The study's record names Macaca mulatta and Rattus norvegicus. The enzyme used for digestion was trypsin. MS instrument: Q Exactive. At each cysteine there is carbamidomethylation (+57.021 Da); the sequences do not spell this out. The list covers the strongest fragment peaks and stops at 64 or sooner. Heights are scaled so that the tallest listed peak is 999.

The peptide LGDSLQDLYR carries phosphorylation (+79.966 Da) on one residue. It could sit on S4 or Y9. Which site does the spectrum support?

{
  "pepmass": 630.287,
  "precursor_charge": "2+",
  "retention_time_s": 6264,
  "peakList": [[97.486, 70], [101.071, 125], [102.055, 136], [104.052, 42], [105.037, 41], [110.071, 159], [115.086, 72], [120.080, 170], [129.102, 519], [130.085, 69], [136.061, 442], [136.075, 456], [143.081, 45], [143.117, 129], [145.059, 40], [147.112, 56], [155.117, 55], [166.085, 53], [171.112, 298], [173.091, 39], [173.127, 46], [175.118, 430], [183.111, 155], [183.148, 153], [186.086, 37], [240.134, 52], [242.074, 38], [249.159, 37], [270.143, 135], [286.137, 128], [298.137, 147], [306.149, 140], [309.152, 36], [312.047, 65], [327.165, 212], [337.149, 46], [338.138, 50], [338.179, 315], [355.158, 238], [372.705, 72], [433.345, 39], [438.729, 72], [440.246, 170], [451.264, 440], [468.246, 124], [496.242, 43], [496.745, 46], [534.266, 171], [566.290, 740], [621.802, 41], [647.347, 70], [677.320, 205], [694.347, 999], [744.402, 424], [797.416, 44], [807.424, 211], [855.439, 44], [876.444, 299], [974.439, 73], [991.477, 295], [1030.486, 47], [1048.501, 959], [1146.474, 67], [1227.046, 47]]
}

The peptide is LGDS(+79.97)LQDLYR, with the modification on S4. There is a fit between y3 at 451.264, y4 at 566.290 and y5 at 694.347 and S4, and none between y3 at 451.264, y4 at 566.290 and y5 at 694.347 and Y9.

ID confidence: high, 99%
Fragment ions: 101.071 = immonium Q; 136.075 = immonium Y; 143.117 = a2; 171.112 = b2; 175.118 = y1; 286.137 = b3; 338.179 = y2; 355.158 = b4-H3PO4; 438.729 = y7-H3PO4^2; 451.264 = y3; 468.246 = b5-H3PO4; 496.242 = y8-H3PO4^2; 496.745 = y8-H3PO4^2 iso1; 566.290 = y4; 677.320 = y5-NH3; 694.347 = y5; 807.424 = y6; 876.444 = y7-H3PO4; 974.439 = y7; 991.477 = y8-H3PO4; 1048.501 = y9-H3PO4; 1146.474 = y9